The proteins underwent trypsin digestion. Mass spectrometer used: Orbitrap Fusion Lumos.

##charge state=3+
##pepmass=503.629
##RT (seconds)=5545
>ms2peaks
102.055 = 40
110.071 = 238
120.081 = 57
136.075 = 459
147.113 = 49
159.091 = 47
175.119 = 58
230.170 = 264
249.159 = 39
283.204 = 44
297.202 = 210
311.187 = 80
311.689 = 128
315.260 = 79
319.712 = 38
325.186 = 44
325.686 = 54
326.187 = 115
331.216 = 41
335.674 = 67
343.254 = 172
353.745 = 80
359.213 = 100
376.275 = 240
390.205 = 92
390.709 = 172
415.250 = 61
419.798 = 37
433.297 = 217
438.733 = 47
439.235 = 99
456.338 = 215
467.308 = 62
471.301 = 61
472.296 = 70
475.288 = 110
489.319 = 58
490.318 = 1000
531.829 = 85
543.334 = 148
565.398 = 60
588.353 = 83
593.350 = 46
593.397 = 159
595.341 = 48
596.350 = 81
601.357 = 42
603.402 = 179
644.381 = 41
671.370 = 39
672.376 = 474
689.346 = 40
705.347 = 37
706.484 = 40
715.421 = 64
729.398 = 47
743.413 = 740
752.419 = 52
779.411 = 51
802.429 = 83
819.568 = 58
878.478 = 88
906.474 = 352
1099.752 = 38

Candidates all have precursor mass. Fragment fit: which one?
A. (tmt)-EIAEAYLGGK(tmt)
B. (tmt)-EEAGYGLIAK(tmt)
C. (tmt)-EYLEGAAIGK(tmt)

The answer is A.

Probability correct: 0.99
Peak annotations: y(1) 376.28; y(2) 433.30; y(3) 490.32; y(4) 603.40; b(1) 359.21; b(2) 472.30; b(3) 543.33; b(4) 672.38; b(5) 743.41; b(6) 906.47; a(1) 331.22; a(4) 644.38; a(5) 715.42; a(6) 878.48; imm E 102.06; imm Y 136.08; tag ion 230.17